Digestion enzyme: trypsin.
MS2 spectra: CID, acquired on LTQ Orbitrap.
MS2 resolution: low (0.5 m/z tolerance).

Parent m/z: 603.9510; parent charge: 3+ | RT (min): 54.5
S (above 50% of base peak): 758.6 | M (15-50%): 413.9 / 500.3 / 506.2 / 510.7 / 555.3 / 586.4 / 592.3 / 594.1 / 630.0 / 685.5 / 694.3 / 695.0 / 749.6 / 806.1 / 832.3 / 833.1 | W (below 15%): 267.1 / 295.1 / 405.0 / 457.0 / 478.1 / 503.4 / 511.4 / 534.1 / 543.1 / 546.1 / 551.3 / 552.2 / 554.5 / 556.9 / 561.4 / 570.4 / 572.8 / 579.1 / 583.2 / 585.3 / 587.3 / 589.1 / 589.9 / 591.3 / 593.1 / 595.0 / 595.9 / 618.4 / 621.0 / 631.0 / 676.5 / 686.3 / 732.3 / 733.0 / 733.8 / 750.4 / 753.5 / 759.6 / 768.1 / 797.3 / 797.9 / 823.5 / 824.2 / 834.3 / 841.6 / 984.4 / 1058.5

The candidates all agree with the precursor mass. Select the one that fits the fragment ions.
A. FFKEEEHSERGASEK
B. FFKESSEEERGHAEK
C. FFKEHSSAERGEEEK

Answer: B

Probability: 0.99
Annotation: y(7)^2 413.9 | y(8)^2 478.1 | y(10)^2 586.4 | y(11)^2 630.0 | y(12)^2 694.3 | y(13)^2 758.6 | y(13)^3 506.2 | b(2) 295.1 | b(4) 552.2 | b(8) 984.4 | b(12)^2 732.3 | b(13)^2 768.1 | y(12)-H2O^2 685.5 | y(13)-H2O^2 749.6 | a(2) 267.1 | y(14)^3 or b(14)^3 555.3 | b(14)^2 or y(14)^2 832.3